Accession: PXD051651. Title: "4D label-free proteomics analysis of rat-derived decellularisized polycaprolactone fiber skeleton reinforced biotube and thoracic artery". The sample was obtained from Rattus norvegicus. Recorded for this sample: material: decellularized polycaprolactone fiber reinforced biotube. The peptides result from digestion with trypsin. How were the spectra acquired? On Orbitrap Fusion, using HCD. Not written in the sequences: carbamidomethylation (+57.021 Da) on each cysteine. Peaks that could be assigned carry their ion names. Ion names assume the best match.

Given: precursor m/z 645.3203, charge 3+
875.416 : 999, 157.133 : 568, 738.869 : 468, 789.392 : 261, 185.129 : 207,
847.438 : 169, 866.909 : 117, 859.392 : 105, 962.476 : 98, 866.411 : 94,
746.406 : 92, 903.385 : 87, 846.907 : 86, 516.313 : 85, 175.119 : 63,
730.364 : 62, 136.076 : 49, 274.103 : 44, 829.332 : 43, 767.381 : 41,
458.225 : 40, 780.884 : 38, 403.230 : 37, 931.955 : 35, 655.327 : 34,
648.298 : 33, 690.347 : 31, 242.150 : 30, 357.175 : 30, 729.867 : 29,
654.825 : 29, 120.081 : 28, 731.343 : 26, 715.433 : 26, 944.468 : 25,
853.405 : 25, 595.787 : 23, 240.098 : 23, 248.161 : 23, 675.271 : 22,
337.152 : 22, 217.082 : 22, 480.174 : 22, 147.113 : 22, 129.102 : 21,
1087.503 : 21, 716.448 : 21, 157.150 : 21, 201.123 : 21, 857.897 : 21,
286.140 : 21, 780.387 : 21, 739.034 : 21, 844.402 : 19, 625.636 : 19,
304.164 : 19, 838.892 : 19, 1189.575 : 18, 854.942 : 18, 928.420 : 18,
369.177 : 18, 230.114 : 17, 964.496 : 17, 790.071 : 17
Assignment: no peptide assigned